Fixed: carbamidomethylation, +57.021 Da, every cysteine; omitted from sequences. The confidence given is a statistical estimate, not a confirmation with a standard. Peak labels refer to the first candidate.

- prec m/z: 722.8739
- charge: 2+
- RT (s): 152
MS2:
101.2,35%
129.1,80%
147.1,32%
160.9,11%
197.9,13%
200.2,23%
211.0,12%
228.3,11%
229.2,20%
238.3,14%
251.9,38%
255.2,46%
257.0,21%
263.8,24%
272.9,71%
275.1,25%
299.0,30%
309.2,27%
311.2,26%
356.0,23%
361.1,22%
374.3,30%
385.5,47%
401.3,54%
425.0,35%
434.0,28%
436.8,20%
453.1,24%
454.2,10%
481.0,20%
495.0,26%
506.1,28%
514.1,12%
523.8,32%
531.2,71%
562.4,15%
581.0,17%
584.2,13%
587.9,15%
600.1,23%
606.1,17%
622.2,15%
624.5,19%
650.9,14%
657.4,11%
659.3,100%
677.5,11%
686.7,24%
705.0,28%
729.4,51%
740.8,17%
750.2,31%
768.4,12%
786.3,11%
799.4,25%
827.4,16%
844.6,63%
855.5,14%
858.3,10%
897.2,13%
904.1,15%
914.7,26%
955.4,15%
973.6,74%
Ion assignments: 147.1 y1, 531.2 y5, 659.3 y6, 973.6 y10, 272.9 b3, 401.3 b4, 729.4 b8, 786.3 b9, 129.1 y1-H2O, 229.2 y2-NH3, 827.4 y8-H2O, 955.4 y10-H2O, 255.2 b3-H2O, 768.4 b9-H2O, 101.2 a1
Candidate sequences:
1. KGSQAGAEGQPSTVK - firm, 99%
PTMs: none | Calculated monoisotopic mass: 1443.7318 Da | Share of listed intensity explained: 39% | Bond coverage: 7 of 14 | Precursor neutral mass: 1443.733 Da

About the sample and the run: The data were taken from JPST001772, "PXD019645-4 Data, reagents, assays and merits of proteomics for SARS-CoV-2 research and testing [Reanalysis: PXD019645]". Digestion enzyme: trypsin. The instrument in this experiment was Orbitrap Fusion Lumos. Fragment tolerance: 0.5 m/z.